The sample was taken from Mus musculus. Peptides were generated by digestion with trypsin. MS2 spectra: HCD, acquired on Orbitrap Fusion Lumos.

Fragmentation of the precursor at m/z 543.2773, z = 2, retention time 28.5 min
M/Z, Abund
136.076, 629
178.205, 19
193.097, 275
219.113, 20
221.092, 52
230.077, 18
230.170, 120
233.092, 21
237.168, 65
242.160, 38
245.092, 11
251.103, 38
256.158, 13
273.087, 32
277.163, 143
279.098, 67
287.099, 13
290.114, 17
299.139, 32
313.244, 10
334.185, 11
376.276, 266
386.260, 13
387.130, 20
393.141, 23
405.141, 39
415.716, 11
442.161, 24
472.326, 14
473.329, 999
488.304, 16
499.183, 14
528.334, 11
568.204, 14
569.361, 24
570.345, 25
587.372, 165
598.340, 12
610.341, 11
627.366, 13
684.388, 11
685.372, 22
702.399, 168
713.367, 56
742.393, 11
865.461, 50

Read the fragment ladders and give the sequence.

The precursor has m/z 543.2773 and charge 2+, which gives a neutral mass of 1084.540 Da.

From a start of water plus a proton (19.018), the y ions read from the C-terminal end:
y1 376.276: +357.258 = K(+229.16)
y2 473.329: +97.053 = P
y3 587.372: +114.043 = N
y4 702.399: +115.027 = D
y5 865.461: +163.062 = Y
Spacing between the final y ion and MH+: 220.09 = tentatively G + Y, order unknown

From a start of one proton (1.007), the b ions read from the N-terminal end:
b2 221.092: +220.085 = tentatively G + Y, order unknown
b4 499.183: +278.091 = tentatively D + Y, or F + M, or M + M(+15.99), order unknown
From the end of the b ladder to the whole peptide (MH+, less water): 568.35 = an unread stretch

These steps get as far as [220.085 Da]YDNPK[TMT6plex], leaving the gaps open.

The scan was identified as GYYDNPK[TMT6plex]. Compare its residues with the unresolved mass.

220.085 = GY (calculated 220.085)
The whole peptide comes to 1084.539 Da, against 1084.540 measured.

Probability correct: 0.99
Annotation: {"y2+": 473.329, "immonium Y": 136.076, "a2+": 193.097, "y1+": 376.276, "y4+": 702.399, "y3+": 587.372, "whole tag": 230.170, "internal YD": 279.098, "b2+": 221.092, "y5+": 865.461, "internal YD-CO": 251.103, "y3-NH3+": 570.345, "y3-H2O+": 569.361, "internal YYD": 442.161, "internal YDN": 393.141, "y4-NH3+": 685.372, "internal DN": 230.077, "b4+": 499.183, "y4-H2O+": 684.388}